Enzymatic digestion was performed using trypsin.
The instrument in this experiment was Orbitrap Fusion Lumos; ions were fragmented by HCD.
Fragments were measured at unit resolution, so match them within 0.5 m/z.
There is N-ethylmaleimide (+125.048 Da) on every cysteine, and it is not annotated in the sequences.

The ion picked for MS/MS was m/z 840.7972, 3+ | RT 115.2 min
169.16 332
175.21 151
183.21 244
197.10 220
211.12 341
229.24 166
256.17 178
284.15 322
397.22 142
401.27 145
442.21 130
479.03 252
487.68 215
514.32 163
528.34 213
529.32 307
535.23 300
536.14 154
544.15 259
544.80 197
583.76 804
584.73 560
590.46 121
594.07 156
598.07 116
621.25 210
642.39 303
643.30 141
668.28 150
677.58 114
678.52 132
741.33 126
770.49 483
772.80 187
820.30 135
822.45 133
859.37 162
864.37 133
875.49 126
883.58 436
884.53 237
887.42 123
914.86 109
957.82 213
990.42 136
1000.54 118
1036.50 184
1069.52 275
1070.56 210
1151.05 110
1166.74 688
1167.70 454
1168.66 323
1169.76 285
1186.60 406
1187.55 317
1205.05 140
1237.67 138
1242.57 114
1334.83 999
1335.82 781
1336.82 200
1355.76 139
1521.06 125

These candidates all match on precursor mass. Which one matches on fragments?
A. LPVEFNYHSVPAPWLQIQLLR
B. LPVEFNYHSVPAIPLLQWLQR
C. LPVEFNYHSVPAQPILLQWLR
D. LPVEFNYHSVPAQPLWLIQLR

LPVEFNYHSVPAPWLQIQLLR, listed as A. Counting the matched b and y ions gives 22 for A, 15 for B, 14 for C and 15 for D.

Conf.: 0.99
Identified fragments: 175.21 [y(1)] | 183.21 [a(2)] | 211.12 [b(2)] | 401.27 [y(3)] | 442.21 [y(7)++] | 529.32 [y(4)] | 535.23 [y(8)++ or b(9)-H2O++] | 583.76 [y(9)++] | 594.07 [b(10)++] | 642.39 [y(5)] | 643.30 [y(5) 13C] | 668.28 [y(11)++] | 770.49 [y(6)] | 883.58 [y(7)] | 884.53 [y(7) 13C] | 1000.54 [b(8)] | 1069.52 [b(9)-H2O or y(8)] | 1166.74 [y(9)] | 1167.70 [y(9) 13C] | 1186.60 [b(10)] | 1187.55 [b(10) 13C] | 1237.67 [y(10)] | 1334.83 [y(11)] | 1335.82 [y(11) 13C]